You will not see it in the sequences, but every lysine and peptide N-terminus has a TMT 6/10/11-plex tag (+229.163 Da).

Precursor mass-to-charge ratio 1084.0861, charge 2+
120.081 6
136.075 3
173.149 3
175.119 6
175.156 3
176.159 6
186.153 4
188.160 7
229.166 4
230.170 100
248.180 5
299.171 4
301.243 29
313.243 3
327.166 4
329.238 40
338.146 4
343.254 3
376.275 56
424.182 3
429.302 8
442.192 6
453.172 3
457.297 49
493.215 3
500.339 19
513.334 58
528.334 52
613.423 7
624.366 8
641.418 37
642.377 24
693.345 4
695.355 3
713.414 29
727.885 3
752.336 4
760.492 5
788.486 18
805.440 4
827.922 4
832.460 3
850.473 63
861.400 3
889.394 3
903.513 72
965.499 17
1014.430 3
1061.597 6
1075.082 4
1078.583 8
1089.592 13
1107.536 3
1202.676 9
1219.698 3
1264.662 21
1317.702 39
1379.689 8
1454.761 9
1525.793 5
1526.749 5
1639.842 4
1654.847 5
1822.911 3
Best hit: VQALFDWLDHAEHK
Reliability: 0.99
Could also be: nothing close
Chemical formula: C95[13C]8H153N23[15N]2O26
Explained intensity: 89%
Bond coverage: 13 of 13
Source protein: Short stop, isoform H (shot, A1Z9J3)
Taxon: Drosophila melanogaster
Measured neutral mass: 2166.158 Da
Order not fixed by the main ion series: none
Matched peaks: imm. F (120.081) | tag ion (230.170) | a1 (301.243) | b1 (329.238) | int HAE (338.146) | y1 (376.275) | a2 (429.302) | int DHAE (453.172) | b2 (457.297) | a3 (500.339) | y2 (513.334) | b3 (528.334) | a4 (613.423) | y3-H2O (624.366) | b4 (641.418) | y3 (642.377) | y4 (713.414) | b10 2+ (727.885) | a5 (760.492) | b5 (788.486) | b12 2+ (827.922) | y5-H2O (832.460) | y5 (850.473) | b6 (903.513) | y6 (965.499) | a7 (1061.597) | precursor-H2O 2+ (1075.082) | y7 (1078.583) | b7 (1089.592) | b8 (1202.676) | y8 (1264.662) | b9 (1317.702) | y9 (1379.689) | b10 (1454.761) | b11 (1525.793) | y10 (1526.749) | y11 (1639.842) | b12 (1654.847)

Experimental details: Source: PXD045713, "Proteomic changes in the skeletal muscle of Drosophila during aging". Sampled organism(s): Drosophila melanogaster. enzyme=trypsin. Acquired on Orbitrap Fusion with HCD.